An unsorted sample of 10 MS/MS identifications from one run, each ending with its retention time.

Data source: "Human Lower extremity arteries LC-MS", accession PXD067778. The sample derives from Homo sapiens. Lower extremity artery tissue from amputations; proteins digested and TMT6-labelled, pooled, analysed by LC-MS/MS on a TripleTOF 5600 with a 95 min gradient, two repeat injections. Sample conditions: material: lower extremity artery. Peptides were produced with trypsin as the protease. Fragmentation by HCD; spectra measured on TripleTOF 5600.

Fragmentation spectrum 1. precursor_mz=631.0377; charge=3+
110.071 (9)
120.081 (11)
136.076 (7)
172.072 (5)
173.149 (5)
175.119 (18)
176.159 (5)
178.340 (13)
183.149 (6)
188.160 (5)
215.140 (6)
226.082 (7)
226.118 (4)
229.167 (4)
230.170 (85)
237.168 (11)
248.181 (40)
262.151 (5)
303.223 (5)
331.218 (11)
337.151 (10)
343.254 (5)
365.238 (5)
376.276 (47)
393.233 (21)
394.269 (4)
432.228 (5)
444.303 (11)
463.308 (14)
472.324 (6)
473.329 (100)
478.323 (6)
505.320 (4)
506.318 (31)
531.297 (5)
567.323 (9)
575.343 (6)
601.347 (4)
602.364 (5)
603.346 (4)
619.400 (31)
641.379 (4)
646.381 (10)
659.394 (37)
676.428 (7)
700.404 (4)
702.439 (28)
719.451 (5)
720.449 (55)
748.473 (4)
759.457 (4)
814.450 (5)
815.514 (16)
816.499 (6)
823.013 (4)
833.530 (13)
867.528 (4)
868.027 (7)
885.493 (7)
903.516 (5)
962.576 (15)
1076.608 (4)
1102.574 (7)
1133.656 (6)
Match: [TMT6plex]-YILTIENGVGEPK[TMT6plex] (confidence 99%)
Peak annotations:
136.076	imm(Y)
172.072	internal NG
215.140	internal LT
230.170	tag ion
237.168	y2++
365.238	a1
376.276	y1
393.233	b1
473.329	y2
478.323	a2
506.318	b2
619.400	b3
641.379	y4-H2O
659.394	y4
702.439	b4-H2O
720.449	b4
833.530	b5
962.576	b6
tR = 69.2 min

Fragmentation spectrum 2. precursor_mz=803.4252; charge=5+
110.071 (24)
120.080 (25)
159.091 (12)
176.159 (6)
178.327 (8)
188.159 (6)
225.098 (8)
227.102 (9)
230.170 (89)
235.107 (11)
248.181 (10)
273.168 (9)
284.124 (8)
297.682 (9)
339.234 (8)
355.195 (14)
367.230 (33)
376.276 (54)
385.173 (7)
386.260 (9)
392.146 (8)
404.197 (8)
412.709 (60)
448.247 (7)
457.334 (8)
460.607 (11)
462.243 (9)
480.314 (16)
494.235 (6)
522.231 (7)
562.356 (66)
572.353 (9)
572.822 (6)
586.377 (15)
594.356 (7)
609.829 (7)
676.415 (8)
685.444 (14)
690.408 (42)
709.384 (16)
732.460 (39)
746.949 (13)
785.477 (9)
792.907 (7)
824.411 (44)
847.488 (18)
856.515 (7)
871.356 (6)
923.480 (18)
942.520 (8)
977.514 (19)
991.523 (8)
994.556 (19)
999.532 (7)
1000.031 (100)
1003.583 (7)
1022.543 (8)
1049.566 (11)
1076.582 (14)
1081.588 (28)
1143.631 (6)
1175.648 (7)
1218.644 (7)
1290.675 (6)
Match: [TMT6plex]-HLNDDVVK[TMT6plex]IDFEDVIAEPEGTHSFDGIWK[TMT6plex] (confidence 99%)
Peak annotations:
110.071	imm(H)
120.080	imm(F)
159.091	imm(W)
225.098	internal HS
227.102	internal EP
230.170	tag ion
235.107	internal SF
273.168	y2-NH3++
284.124	internal PEG
297.682	b3++
339.234	a1
355.195	b4++
367.230	b1
376.276	y1
385.173	internal PEGT
392.146	internal DFE
404.197	b5-NH3++
412.709	b5++
457.334	internal VK[TMT6plex]
460.607	b8+++
462.243	b6++
480.314	b2
522.231	internal PEGTH
562.356	y2
586.377	internal K[TMT6plex]ID
594.356	b3
609.829	y8++
685.444	internal VK[TMT6plex]ID
690.408	b8++
709.384	b4
732.460	y4
746.949	b9++
792.907	y12-H2O++
824.411	b5
847.488	y5
923.480	b6
942.520	b12++
991.523	b13-NH3++
994.556	y6
1000.031	b13++
1022.543	b7
1049.566	b14++
1081.588	y7
1218.644	y8
tR = 81.1 min

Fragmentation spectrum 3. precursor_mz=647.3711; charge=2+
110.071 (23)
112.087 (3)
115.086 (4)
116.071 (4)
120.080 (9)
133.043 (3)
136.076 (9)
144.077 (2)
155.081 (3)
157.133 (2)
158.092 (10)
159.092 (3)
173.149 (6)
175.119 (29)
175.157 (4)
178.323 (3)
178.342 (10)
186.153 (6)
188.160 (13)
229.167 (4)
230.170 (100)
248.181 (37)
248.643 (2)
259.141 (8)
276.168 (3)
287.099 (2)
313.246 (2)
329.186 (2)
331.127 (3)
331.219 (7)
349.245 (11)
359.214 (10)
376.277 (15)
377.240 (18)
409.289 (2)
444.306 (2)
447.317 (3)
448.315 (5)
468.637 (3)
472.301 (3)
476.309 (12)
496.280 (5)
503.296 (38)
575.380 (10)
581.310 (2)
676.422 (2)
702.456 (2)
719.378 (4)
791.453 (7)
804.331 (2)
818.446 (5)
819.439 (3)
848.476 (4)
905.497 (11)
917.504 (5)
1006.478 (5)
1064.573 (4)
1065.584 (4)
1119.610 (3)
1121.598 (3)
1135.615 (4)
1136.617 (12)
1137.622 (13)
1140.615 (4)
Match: [TMT6plex]-FVVTDGGITR (confidence 99%)
Peak annotations:
112.087	imm(R-NH3)
120.080	imm(F)
158.092	y1-NH3
175.119	y1
230.170	tag ion
259.141	y2-NH3
276.168	y2
329.186	internal GGIT
331.127	internal TDGG
349.245	a1
377.240	b1
448.315	a2
476.309	b2
503.296	y5
575.380	b3
676.422	b4
719.378	y7
791.453	b5
818.446	y8
848.476	b6
905.497	b7
917.504	y9
tR = 57.6 min

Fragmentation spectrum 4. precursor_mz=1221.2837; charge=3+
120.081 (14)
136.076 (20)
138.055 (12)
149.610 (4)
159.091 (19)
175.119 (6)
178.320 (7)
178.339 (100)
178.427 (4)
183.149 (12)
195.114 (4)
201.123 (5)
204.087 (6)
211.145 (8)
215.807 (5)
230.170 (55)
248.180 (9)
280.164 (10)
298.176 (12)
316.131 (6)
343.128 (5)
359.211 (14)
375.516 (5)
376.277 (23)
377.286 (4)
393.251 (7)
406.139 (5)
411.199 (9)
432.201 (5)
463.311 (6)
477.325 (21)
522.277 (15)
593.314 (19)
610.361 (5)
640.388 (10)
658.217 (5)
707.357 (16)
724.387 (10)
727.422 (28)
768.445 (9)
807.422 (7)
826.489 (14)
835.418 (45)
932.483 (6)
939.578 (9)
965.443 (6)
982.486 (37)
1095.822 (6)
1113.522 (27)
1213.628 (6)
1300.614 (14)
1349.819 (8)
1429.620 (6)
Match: [TMT6plex]-EYANQFMWEYSTNYGQAPLSLLVSYTK[TMT6plex] (confidence 99%)
Peak annotations:
120.081	imm(F)
136.076	imm(Y)
159.091	imm(W)
183.149	internal PL-CO
201.123	internal LS
211.145	internal PL
230.170	tag ion
280.164	internal PLS-H2O
298.176	internal PLS
316.131	internal WE
359.211	b1
376.277	y1
477.325	y2
522.277	b2
593.314	b3
640.388	y3
707.357	b4
727.422	y4
807.422	a5
826.489	y5
835.418	b5
939.578	y6
982.486	b6
1113.522	b7
1349.819	y10
tR = 91.6 min

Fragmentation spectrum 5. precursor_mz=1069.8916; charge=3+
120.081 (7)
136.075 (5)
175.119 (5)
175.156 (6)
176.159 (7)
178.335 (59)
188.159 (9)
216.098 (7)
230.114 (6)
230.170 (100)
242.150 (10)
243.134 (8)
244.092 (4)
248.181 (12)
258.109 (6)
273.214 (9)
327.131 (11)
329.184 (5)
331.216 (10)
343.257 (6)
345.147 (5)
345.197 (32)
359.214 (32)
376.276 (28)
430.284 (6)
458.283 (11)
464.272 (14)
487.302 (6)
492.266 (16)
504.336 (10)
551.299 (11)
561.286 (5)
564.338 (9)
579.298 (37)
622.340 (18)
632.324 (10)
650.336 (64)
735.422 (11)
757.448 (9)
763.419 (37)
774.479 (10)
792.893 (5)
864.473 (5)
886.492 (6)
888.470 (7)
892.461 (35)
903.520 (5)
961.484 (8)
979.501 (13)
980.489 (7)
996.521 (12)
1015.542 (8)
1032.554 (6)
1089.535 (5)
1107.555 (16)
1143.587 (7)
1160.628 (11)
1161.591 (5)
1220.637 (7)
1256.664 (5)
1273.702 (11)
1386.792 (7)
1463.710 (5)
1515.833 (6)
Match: [TMT6plex]-DFSALESQLQDTQELLQEENRQK[TMT6plex] (confidence 99%)
Peak annotations:
120.081	imm(F)
216.098	internal SQ
230.114	internal TQ
230.170	tag ion
242.150	internal QL
243.134	internal LE
244.092	internal QD
258.109	internal QE
329.184	internal SQL
345.197	b1
376.276	y1
464.272	a2
492.266	b2
504.336	y2
551.299	a3
561.286	b3-H2O
579.298	b3
622.340	a4
632.324	b4-H2O
650.336	b4
735.422	a5
757.448	y4-NH3
763.419	b5
774.479	y4
864.473	a6
886.492	y5-NH3
892.461	b6
903.520	y5
961.484	b7-H2O
979.501	b7
1015.542	y6-NH3
1089.535	b8-H2O
1107.555	b8
1143.587	y7-NH3
1160.628	y7
1220.637	b9
1273.702	y8
1386.792	y9
1463.710	b11
1515.833	y10
tR = 82.4 min

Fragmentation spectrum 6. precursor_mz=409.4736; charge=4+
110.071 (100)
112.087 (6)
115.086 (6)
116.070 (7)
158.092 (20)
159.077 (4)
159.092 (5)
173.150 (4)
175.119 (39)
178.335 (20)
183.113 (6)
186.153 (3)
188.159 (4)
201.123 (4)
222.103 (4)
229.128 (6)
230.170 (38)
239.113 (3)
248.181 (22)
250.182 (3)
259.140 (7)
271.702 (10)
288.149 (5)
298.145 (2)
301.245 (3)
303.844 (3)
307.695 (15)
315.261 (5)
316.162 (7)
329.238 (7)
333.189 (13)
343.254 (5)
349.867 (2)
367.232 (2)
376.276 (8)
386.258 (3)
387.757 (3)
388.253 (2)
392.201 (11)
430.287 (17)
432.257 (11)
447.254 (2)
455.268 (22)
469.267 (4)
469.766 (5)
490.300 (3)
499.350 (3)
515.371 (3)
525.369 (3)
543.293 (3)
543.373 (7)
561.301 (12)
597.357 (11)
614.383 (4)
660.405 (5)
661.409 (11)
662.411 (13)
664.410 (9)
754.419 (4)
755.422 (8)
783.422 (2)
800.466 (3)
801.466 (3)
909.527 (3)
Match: [TMT6plex]-LRDWHHEVSAR (confidence 99%)
Peak annotations:
110.071	imm(H)
112.087	imm(R-NH3)
158.092	y1-NH3
159.077	internal SA
159.092	imm(W)
175.119	y1
229.128	y2-NH3
230.170	tag ion
250.182	b2++
307.695	b3++
315.261	a1
316.162	y3-NH3
333.189	y3
343.254	b1
432.257	y4
469.267	b5++
543.293	y5-H2O
561.301	y5
597.357	b3-NH3
614.383	b3
800.466	b4
801.466	b4 M+1
tR = 29.0 min

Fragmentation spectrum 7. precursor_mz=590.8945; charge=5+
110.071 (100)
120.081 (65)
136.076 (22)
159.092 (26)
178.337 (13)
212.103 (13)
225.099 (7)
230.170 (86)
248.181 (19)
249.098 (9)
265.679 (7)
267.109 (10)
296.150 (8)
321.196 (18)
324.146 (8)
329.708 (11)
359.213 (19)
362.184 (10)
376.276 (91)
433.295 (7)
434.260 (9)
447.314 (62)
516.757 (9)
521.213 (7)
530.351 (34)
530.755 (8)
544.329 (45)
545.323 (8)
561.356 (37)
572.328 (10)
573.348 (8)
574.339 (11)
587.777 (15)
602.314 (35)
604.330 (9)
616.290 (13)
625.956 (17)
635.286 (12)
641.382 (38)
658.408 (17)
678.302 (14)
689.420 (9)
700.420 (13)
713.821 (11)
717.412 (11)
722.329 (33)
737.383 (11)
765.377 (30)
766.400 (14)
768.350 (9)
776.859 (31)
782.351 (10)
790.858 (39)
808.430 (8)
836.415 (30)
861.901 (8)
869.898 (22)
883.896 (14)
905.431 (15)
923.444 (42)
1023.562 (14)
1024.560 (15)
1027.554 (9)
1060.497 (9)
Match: [TMT6plex]-EWGYASHNGPDHWHELFPNAK[TMT6plex] (confidence 99%)
Peak annotations:
110.071	imm(H)
120.081	imm(F)
136.076	imm(Y)
159.092	imm(W)
212.103	internal PN
225.099	internal SH
230.170	tag ion
249.098	internal HE-H2O
267.109	internal HE
296.150	internal HW-CO
321.196	y4-NH3++
324.146	internal HW
329.708	y4++
359.213	b1
376.276	y1
447.314	y2
530.755	b7++
544.329	y3-NH3
561.356	y3
587.777	b8++
602.314	b3
616.290	b9++
635.286	b14+++
641.382	y4-NH3
658.408	y4
678.302	b15+++
713.821	b11-NH3++
722.329	b11++
737.383	a4
765.377	b4
782.351	b12-NH3++
790.858	b12++
836.415	b5
883.896	b13++
905.431	b6-H2O
923.444	b6
1060.497	b7
tR = 60.5 min

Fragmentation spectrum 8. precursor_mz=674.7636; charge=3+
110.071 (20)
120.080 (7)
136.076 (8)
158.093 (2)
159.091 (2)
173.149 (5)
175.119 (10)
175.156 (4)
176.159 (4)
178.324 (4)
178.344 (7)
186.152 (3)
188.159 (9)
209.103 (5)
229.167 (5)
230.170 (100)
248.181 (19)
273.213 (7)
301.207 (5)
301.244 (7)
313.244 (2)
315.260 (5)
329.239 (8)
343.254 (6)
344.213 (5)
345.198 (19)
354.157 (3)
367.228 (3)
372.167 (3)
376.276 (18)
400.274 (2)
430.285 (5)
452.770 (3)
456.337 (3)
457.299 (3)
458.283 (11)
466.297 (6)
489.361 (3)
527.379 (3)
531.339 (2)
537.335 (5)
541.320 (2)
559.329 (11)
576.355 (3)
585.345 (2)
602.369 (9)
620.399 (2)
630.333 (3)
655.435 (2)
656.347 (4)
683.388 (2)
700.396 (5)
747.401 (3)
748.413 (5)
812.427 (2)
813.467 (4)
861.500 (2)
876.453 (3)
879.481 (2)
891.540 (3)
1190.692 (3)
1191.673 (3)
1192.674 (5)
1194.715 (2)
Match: [TMT6plex]-VHAYIISYLK[TMT6plex]K[TMT6plex] (confidence 98%)
Peak annotations:
110.071	imm(H)
136.076	imm(Y)
230.170	tag ion
301.244	a1
329.239	b1
376.276	y1
466.297	b2
537.335	b3
700.396	b4
tR = 60.8 min

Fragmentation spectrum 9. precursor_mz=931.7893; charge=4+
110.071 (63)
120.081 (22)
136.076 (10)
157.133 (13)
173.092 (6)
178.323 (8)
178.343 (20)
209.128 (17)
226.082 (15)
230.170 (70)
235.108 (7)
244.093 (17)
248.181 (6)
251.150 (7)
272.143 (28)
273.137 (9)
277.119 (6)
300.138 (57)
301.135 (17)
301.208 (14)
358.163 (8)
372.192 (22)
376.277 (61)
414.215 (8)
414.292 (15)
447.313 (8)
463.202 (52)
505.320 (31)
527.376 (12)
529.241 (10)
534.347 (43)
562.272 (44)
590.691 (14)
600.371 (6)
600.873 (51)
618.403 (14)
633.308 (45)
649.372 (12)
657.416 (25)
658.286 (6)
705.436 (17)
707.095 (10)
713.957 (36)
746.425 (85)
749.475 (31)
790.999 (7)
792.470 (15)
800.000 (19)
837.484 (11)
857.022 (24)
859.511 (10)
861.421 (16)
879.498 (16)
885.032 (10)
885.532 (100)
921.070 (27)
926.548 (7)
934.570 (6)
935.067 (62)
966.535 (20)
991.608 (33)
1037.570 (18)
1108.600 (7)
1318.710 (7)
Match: [TMT6plex]-AIISNK[TMT6plex]DILATNGVIHYIDELLIPDSAK[TMT6plex] (confidence 90%)
Peak annotations:
110.071	imm(H)
136.076	imm(Y)
173.092	internal AT
230.170	tag ion
251.150	internal IH
301.208	b1
358.163	internal IDE
376.277	y1
414.215	internal IHY
414.292	b2
447.313	y2
527.376	b3
529.241	internal HYID
534.347	y3
600.873	b7++
649.372	y4
657.416	b8++
707.095	b16+++
713.957	b9++
746.425	y5
749.475	b10++
790.999	b11-H2O++
800.000	b11++
837.484	b19+++
857.022	b12++
859.511	y6
885.532	b13++
926.548	b14-NH3++
935.067	b14++
991.608	b15++
tR = 90.4 min

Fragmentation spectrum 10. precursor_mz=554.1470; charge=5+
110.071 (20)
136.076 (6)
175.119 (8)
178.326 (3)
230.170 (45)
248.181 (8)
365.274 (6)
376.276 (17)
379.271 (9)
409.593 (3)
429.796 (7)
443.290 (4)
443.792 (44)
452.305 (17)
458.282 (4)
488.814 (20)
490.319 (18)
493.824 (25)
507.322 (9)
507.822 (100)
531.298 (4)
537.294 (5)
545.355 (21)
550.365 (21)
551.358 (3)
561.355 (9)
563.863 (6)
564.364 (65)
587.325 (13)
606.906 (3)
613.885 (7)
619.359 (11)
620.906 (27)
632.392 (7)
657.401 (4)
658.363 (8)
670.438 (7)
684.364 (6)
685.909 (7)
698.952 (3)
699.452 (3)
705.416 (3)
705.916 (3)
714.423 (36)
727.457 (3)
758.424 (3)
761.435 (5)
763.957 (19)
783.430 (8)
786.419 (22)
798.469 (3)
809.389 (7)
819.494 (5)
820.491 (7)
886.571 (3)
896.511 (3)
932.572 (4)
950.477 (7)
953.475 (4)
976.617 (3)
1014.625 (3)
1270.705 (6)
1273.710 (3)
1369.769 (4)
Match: [TMT6plex]-K[TMT6plex]GLEQLLVGGSHLK[TMT6plex]ENK[TMT6plex] (confidence 99%)
Peak annotations:
110.071	imm(H)
230.170	tag ion
376.276	y1
379.271	b3++
409.593	y6+++
443.792	b4++
488.814	y4++
490.319	y2
507.822	b5++
545.355	y5++
564.364	b6++
613.885	y6++
619.359	y3
620.906	b7++
657.401	y7++
670.438	b8++
685.909	y8++
698.952	b9++
699.452	b9++ M+1
705.416	y9-H2O++
705.916	y9-H2O++ M+1
714.423	y9++
727.457	b10++
763.957	y10++
820.491	y11++
886.571	b4
976.617	y4
tR = 59.5 min